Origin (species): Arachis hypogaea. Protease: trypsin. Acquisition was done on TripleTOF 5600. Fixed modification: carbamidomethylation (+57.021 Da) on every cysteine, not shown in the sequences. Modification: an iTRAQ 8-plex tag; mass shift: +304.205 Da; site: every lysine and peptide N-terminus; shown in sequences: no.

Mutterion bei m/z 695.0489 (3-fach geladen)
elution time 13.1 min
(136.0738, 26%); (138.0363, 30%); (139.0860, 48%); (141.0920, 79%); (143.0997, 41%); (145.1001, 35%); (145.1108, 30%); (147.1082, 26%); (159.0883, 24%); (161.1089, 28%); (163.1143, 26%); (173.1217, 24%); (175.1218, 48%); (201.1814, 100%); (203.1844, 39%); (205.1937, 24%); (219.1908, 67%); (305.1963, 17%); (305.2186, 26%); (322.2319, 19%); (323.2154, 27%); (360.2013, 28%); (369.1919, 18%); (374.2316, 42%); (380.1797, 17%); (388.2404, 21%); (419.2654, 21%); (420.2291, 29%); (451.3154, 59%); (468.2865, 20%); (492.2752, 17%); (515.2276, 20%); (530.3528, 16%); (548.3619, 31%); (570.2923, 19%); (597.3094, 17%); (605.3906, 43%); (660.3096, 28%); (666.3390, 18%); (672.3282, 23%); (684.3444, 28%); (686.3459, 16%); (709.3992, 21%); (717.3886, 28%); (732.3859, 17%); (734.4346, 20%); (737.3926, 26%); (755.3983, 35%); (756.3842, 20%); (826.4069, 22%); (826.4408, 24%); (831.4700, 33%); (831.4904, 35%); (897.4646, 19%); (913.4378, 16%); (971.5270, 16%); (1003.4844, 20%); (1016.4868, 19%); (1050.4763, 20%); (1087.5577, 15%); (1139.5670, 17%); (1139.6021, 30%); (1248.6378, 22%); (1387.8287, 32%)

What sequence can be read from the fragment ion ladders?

Since the precursor at m/z 695.0489 has charge 3+, its neutral mass is 2082.125 Da.

Here is the y series, read from the C-terminus and starting from water plus a proton (19.018):
y1 451.3154: +432.2976 = K(+304.21)
y2 548.3619: +97.0465 = P
y3 605.3906: +57.0287 = G
y4 734.4346: +129.0440 = E
y5 831.4904: +97.0558 = P
Final y -> MH+: 1251.64 = a stretch that the mass alone does not identify

b ladder from the N-terminus, baseline proton = 1.007:
b2 597.3094: +596.3021 = possibly E + Y, after taking off the terminal +304.21
b3 684.3444: +87.0350 = S
b4 755.3983: +71.0539 = A
b5 826.4408: +71.0425 = A
b6 897.4646: +71.0238 = A
b? 1139.5670: +242.1024 = possibly N + Q

Across the two ladders, b 1139.5670 to the complement of y 831.4904: 113.08 = L/I

What the steps support is [gap 596.3021]SAAA[gap 242.1024]LPEGPK; they leave the rest open. Any L could be I.

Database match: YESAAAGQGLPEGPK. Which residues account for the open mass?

596.3021 Da is [+304.2054]-YE, whose residues add up to 596.311.
242.1024 Da is GQG, whose residues add up to 242.102.
Peptide mass: 2082.121 Da (calculated).

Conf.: 99%
Annotated peaks:
136.0738 Y immonium
451.3154 y1
548.3619 y2
597.3094 b2
605.3906 y3
666.3390 b3-H2O
684.3444 b3
734.4346 y4
755.3983 b4
826.4408 b5
831.4904 y5
897.4646 b6
1139.5670 b9